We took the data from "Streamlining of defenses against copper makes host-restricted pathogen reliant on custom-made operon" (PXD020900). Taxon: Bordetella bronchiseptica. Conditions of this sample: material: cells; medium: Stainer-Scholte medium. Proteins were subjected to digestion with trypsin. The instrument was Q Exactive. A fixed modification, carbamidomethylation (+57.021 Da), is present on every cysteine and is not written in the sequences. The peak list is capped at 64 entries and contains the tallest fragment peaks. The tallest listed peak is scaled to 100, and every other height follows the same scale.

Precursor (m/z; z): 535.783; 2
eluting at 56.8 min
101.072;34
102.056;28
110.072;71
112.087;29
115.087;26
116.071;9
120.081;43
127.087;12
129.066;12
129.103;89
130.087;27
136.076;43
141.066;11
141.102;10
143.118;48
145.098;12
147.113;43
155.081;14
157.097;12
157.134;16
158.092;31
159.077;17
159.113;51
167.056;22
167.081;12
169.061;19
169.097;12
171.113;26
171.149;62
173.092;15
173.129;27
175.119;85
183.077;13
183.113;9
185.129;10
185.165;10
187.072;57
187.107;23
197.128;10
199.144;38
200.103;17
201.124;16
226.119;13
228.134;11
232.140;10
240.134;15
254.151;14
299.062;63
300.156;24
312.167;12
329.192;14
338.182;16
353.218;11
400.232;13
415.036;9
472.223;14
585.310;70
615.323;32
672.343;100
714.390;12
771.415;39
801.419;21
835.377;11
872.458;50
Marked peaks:
* 672.343 = y6
* 175.119 = y1
* 585.310 = y5
* 187.072 = b2
* 771.415 = y7
* 101.072 = immonium Q
* 158.092 = y1-NH3
* 112.087 = immonium R-NH3
* 102.056 = a1
* 300.156 = b3
* 169.061 = b2-H2O
* 159.077 = a2
* 232.140 = y2
Rank 1: EGLVSPQQGR
Confidence: 99%
Next best: none
Formula: C44H75N15O16
Protein: UbiC transcription regulator-associated domain protein (L490_2260, A0ABR4RG41)
Species: Bordetella bronchiseptica
Precursor neutral mass: 1069.551 Da
Residues the ladder does not order: E1-G2, P6-Q8
Probable second peptide in the scan: VVASVSQAPGR/2 at m/z 535.80, with b2 199.144, y3 329.192, y4 400.232, y6 615.323, y7 714.390, y8 801.419, y9 872.458